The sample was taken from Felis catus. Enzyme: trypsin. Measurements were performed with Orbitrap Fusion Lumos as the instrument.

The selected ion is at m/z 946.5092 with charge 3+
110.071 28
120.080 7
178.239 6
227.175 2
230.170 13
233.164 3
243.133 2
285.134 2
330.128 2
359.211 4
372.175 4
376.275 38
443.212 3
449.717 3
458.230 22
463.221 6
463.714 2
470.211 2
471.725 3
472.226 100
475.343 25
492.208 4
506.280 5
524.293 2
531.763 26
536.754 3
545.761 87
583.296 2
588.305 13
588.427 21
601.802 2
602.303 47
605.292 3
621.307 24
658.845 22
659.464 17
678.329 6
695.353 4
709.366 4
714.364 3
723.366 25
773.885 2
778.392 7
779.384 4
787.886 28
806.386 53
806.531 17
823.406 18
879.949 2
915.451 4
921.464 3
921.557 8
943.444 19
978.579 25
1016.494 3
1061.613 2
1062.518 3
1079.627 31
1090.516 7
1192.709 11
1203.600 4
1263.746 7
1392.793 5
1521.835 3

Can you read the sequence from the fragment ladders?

Precursor m/z 946.5092, charge 3+, neutral mass 2836.506 Da.

y series | from C-terminus | start H2O + H+ (19.018):
y1 376.275: +357.257 = K(+229.16)
y2 475.343: +99.068 = V
y3 588.427: +113.084 = L/I
y4 659.464: +71.037 = A
y5 806.531: +147.067 = F
y6 921.557: +115.026 = D
y7 978.579: +57.022 = G
y8 1079.627: +101.048 = T
y9 1192.709: +113.082 = L/I
y10 1263.746: +71.037 = A
y11 1392.793: +129.047 = E
y12 1521.835: +129.042 = E
Between the last y ion and the whole peptide (MH+): 1315.68 = an unresolved gap

Starting from a proton (1.007), the b series reads from the N-terminus:
b1 359.211: +358.204 = E with the terminal +229.16
b2 506.280: +147.069 = F
b3 621.307: +115.027 = maybe D
b4 678.329: +57.022 = G
b5 806.386: +128.057 = Q
b6 943.444: +137.058 = H
b7 1090.516: +147.072 = F
b8 1203.600: +113.084 = L/I

b 1203.600 plus y 1521.835 differs from the neutral mass plus two protons by 113.09 = L/I

Result: (tmt)-EF[115.027]GQHFLLEEALTGDFALVK(tmt), incomplete where a mass is shown. Read L as L or I.

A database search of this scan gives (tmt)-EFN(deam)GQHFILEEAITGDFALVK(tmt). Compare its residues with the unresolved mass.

115.027 = N(deam) (calculated 115.027)
Whole peptide: calculated 2836.505 Da, measured 2836.506.

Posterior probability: 0.99
Explained peaks: {"b(6)++": 472.226, "b(7)++": 545.761, "b(5)": 806.386, "b(8)++": 602.303, "y(1)": 376.275, "y(8)": 1079.627, "imm H": 110.071, "b(11)++": 787.886, "y(2)": 475.343, "y(7)": 978.579, "b(10)++": 723.366, "b(3)": 621.307, "b(9)++": 658.845, "y(3)": 588.427, "b(6)": 943.444, "b(12)++": 823.406, "y(5)": 806.531, "y(4)": 659.464, "tag ion": 230.170, "y(9)": 1192.709, "y(6)": 921.557, "a(5)": 778.392, "imm F": 120.080, "y(10)": 1263.746, "b(7)": 1090.516, "b(4)": 678.329, "b(6)-H2O++": 463.221, "b(2)": 506.280, "y(11)": 1392.793, "a(6)": 915.451, "b(8)": 1203.600, "int LEE": 372.175, "b(1)": 359.211, "int LEEA": 443.212, "b(16)++": 1016.494, "b(7)-H2O++": 536.754, "y(12)": 1521.835, "a(7)": 1062.518, "b(10)-H2O++": 714.364, "b(14)-H2O++": 921.464, "b(13)++": 879.949, "int IL": 227.175, "y(8)-H2O": 1061.613, "b(6)-NH3++": 463.714, "int LE": 243.133, "int GQHF": 470.211, "int HF": 285.134, "int EEA": 330.128}